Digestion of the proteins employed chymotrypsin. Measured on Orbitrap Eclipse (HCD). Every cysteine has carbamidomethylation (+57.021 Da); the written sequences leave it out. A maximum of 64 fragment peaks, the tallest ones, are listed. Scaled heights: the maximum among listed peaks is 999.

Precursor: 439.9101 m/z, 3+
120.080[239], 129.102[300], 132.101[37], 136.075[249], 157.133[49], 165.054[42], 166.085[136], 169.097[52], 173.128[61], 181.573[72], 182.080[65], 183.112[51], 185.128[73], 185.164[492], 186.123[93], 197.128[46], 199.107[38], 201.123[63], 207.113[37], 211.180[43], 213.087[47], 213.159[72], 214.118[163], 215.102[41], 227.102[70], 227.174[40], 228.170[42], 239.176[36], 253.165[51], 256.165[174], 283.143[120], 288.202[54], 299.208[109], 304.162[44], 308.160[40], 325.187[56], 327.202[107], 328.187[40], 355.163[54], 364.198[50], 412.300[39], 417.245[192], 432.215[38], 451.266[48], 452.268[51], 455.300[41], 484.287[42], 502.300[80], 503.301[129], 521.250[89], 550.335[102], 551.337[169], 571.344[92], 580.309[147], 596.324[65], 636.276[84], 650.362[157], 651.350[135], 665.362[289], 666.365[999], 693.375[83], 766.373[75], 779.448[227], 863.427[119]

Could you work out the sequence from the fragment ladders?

The precursor has m/z 439.9101 and charge 3+, which gives a neutral mass of 1316.708 Da.

y-ion series, C-terminus onward, starting at 19.018 (water plus a proton):
y1 132.101: +113.083 = L/I
y2 288.202: +156.101 = R
y3 417.245: +129.043 = E
y4 580.309: +163.064 = Y
y5 651.350: +71.041 = A
y6 766.373: +115.023 = D
y7 863.427: +97.054 = P
From the last y ion to the whole peptide (MH+): 454.29 = an unread stretch

b ions read from the N-terminal end; the starting point is a proton (1.007):
b2 214.118: +213.111 = a gap that may be G + R, or N + V (this step gives no order)
b4 455.300: +241.182 = a gap that may be K + L/I (this step gives no order)

These singly charged ions give only part of the sequence: [gap 213.111][gap 241.182]PDAYERL. L = Leu or Ile.

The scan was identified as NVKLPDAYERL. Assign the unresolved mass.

Gap 213.111 -> NV (213.111)
Gap 241.182 -> KL (241.179)
Peptide mass: 1316.709 Da (calculated).

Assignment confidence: firm, 99%
Annotated peaks: Y immonium at 136.08; y3 at 417.25; b2 at 214.12; y4 at 580.31; y5 at 651.35; y7 at 863.43; a2 at 186.12; y6 at 766.37; b3-NH3 at 325.19; y2 at 288.20; b4 at 455.30; y7(2+) at 432.22; y1 at 132.10